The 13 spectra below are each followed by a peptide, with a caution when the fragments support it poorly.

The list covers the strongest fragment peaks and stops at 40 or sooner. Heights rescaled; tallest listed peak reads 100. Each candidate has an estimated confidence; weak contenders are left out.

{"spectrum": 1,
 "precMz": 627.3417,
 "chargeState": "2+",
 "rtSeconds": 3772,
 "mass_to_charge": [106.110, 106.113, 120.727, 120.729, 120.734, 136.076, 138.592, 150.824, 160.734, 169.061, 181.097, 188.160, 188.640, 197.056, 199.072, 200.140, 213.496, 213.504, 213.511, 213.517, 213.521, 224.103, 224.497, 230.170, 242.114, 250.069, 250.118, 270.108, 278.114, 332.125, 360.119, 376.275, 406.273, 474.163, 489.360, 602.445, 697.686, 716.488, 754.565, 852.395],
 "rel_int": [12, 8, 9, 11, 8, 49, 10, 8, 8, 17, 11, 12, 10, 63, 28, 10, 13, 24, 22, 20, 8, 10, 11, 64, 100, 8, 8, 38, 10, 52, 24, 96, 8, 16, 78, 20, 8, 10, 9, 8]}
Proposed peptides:
* (+42.01)-MASYNGVLK(+229.16) (30%)
* none of these (70%)
Interpreted peaks: 376.275 (y1) | 489.360 (y2) | 332.125 (b3) | 136.076 (imm(Y)) | 230.170 (whole tag)

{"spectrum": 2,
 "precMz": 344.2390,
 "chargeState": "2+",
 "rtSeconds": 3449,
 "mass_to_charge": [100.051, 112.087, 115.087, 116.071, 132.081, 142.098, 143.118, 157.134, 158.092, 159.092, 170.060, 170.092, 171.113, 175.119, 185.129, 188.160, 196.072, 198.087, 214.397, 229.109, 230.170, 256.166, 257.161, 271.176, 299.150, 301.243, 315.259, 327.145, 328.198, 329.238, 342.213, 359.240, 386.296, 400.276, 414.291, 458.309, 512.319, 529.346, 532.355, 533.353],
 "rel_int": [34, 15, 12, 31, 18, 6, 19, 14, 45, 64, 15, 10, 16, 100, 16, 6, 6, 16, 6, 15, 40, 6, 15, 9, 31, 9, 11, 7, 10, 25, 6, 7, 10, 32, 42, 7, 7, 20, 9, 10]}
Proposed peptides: unidentified

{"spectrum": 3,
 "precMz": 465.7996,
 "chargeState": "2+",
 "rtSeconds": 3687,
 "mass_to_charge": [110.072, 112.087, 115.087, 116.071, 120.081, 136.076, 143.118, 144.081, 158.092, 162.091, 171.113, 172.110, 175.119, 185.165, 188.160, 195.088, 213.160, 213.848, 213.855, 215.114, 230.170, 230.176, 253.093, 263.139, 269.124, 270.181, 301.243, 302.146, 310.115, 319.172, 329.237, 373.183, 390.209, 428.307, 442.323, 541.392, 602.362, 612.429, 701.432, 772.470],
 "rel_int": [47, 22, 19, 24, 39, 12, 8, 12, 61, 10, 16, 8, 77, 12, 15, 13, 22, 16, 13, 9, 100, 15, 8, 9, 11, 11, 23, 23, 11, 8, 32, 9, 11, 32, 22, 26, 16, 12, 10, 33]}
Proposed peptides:
* (+229.16)-VVLASGR (75%)
* none of these (25%)
Interpreted peaks: 175.119 (y1) | 319.172 (y3) | 390.209 (y4) | 602.362 (y6) | 329.237 (b1) | 428.307 (b2) | 541.392 (b3) | 612.429 (b4) | 158.092 (y1-NH3) | 215.114 (y2-NH3) | 302.146 (y3-NH3) | 373.183 (y4-NH3) | 301.243 (a1) | 112.087 (imm(R-NH3)) | 230.170 (whole tag)

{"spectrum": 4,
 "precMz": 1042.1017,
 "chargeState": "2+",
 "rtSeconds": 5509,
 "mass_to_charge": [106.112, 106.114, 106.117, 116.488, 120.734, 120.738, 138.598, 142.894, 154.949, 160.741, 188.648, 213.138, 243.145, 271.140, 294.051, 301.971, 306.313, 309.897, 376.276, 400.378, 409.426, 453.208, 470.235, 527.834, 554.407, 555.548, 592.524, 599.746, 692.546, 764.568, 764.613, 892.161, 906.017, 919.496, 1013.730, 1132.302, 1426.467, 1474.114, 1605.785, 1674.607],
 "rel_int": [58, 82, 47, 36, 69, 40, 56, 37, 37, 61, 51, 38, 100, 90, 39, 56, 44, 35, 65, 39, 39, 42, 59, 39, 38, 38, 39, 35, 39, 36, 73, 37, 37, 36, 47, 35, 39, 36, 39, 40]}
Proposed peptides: unknown

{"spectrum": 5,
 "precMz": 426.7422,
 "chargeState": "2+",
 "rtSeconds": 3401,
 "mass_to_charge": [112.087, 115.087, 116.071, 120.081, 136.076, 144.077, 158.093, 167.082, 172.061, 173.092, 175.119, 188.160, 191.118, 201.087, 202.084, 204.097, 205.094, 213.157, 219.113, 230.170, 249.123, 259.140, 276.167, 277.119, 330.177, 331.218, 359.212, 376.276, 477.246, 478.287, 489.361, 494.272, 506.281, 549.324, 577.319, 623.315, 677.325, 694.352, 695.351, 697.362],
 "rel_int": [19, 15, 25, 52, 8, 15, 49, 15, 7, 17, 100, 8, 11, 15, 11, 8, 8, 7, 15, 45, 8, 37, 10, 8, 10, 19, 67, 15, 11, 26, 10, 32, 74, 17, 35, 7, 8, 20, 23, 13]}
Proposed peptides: unidentified

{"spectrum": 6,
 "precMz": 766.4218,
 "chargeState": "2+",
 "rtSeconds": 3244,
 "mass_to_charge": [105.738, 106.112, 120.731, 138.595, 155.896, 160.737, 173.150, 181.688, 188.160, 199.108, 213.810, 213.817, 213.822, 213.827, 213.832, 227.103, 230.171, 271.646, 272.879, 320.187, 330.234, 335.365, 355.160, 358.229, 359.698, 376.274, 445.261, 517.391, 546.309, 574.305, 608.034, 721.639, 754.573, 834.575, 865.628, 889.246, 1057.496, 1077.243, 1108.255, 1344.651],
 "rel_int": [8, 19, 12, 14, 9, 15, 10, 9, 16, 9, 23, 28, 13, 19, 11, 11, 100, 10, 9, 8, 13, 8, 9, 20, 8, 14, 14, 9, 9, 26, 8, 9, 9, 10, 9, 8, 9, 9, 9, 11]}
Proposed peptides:
* (+229.16)-QSEPEQEVK(+229.16) (70%)
* none of these (30%)
Interpreted peaks: 376.274 (y1) | 358.229 (b1) | 445.261 (b2) | 574.305 (b3) | 1057.496 (b7) | 330.234 (a1) | 546.309 (a3) | 230.171 (whole tag)

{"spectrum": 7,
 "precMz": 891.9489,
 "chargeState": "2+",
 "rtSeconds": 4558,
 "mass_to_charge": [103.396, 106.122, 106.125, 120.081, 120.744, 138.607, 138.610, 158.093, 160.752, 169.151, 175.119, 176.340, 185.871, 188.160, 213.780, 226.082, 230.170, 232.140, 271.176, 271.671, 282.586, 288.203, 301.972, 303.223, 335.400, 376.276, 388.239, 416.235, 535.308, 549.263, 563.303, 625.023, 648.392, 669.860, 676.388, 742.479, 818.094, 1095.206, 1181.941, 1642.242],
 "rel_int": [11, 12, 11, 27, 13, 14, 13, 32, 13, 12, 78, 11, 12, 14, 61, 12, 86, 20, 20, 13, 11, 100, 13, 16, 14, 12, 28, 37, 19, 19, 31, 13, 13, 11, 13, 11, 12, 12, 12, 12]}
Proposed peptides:
* (+229.16)-GEFIITC(+57.02)GTDGDIR (75%)
* none of these (25%)
Interpreted peaks: 175.119 (y1) | 288.203 (y2) | 416.235 (b2) | 563.303 (b3) | 676.388 (b4) | 158.093 (y1-NH3) | 271.176 (y2-NH3) | 388.239 (a2) | 535.308 (a3) | 648.392 (a4) | 120.081 (imm(F)) | 230.170 (whole tag)

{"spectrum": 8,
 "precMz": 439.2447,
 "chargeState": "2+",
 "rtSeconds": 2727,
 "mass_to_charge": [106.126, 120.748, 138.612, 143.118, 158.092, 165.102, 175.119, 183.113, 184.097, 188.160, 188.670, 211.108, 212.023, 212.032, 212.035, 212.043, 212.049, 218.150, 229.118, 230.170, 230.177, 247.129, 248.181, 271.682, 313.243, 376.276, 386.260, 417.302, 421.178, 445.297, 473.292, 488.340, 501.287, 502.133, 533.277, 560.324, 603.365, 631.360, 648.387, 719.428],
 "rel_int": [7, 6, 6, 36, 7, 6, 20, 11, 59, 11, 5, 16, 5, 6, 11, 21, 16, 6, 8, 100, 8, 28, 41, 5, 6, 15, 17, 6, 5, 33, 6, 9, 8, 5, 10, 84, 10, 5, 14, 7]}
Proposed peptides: unknown

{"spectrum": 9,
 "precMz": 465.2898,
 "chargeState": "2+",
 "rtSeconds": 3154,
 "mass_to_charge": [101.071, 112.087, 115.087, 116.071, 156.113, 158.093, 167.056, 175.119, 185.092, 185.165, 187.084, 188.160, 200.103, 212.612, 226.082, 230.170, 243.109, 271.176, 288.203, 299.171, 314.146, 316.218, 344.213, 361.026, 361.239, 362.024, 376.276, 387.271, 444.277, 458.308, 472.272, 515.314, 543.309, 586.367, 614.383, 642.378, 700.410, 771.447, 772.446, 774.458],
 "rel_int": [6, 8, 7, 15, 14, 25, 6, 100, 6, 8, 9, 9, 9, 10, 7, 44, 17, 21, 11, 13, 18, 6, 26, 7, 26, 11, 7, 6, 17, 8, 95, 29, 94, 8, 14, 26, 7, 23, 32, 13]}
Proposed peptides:
* (+229.16)-GGAQVLR (40%)
* (+229.16)-GGQAVLR (5%)
* none of these (55%)
The order of two neighbouring residues is in doubt.
Interpreted peaks for the first candidate: 175.119 (y1) | 288.203 (y2) | 387.271 (y3) | 586.367 (y5) | 344.213 (b2) | 543.309 (b4) | 642.378 (b5) | 158.093 (y1-NH3) | 271.176 (y2-NH3) | 316.218 (a2) | 515.314 (a4) | 614.383 (a5) | 299.171 (int AQV) | 101.071 (imm(Q)) | 112.087 (imm(R-NH3)) | 230.170 (whole tag)

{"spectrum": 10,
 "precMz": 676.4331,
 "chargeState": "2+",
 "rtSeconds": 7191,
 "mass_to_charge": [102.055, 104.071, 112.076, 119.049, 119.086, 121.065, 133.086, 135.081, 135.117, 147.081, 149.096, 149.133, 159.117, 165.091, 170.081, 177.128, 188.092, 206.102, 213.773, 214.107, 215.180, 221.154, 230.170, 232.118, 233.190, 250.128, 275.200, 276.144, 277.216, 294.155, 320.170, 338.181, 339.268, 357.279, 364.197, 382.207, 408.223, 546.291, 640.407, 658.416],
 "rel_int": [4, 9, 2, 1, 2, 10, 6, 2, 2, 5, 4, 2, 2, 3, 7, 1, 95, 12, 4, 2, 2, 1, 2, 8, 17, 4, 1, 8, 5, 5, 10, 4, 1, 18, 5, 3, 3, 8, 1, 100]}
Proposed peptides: unknown

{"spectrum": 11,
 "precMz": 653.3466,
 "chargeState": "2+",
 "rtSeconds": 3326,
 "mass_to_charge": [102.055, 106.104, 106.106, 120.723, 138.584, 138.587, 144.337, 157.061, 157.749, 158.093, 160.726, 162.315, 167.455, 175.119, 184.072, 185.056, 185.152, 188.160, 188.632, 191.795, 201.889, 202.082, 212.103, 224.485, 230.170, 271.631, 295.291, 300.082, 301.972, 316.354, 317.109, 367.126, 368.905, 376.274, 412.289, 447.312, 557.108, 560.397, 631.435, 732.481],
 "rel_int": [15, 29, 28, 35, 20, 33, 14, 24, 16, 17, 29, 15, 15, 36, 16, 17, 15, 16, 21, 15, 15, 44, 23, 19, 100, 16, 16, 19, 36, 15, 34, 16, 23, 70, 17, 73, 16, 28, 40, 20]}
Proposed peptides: unidentified

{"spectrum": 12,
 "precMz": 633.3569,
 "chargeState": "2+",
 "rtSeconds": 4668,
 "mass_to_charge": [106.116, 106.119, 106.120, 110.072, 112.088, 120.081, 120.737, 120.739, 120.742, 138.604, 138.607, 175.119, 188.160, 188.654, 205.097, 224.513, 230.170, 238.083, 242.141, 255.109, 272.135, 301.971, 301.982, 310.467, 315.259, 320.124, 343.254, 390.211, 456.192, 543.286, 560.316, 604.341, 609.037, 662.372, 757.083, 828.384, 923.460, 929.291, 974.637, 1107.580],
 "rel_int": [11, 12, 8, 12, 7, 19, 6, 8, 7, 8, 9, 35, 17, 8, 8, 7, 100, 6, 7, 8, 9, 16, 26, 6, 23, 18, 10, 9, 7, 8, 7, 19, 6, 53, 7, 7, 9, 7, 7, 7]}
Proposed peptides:
* (+229.16)-IFGDITTNR (55%)
* none of these (45%)
Interpreted peaks: 175.119 (y1) | 390.211 (y3) | 604.341 (y5) | 923.460 (y8) | 343.254 (b1) | 662.372 (b4) | 272.135 (y2-NH3) | 315.259 (a1) | 320.124 (int FGD) | 112.088 (imm(R-NH3)) | 120.081 (imm(F)) | 230.170 (whole tag)

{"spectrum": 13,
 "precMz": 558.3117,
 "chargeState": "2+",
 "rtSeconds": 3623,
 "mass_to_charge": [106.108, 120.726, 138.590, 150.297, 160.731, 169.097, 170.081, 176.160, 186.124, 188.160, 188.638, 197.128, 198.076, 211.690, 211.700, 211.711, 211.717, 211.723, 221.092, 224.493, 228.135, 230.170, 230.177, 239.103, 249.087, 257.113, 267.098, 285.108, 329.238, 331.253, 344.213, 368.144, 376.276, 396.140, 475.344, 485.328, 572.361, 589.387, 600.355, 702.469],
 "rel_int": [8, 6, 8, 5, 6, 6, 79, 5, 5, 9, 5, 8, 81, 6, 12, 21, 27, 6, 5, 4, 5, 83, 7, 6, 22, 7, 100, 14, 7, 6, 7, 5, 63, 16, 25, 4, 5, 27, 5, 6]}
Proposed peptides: no reliable match

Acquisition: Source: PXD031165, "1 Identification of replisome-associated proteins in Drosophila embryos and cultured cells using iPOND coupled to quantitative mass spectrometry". The material is from Drosophila melanogaster. EdU pulse (about 10 min) or thymidine chase (30 min), formaldehyde fixation, click biotinylation, streptavidin capture; trypsin digestion, TMT10plex labelling, MudPIT LC-MS/MS on Exploris 480 (embryos) or Q Exactive HF (S2 cells), Proteome Discoverer search results. The sample: material: whole embryos; time: 3-5 h after egg laying (post-MZT); extract: iPOND streptavidin pull-down of EdU-labelled nascent chromatin; multiplexed conditions: EdU pulse and thymidine chase replicates. Proteins were cut into peptides with trypsin. Fragmentation: HCD.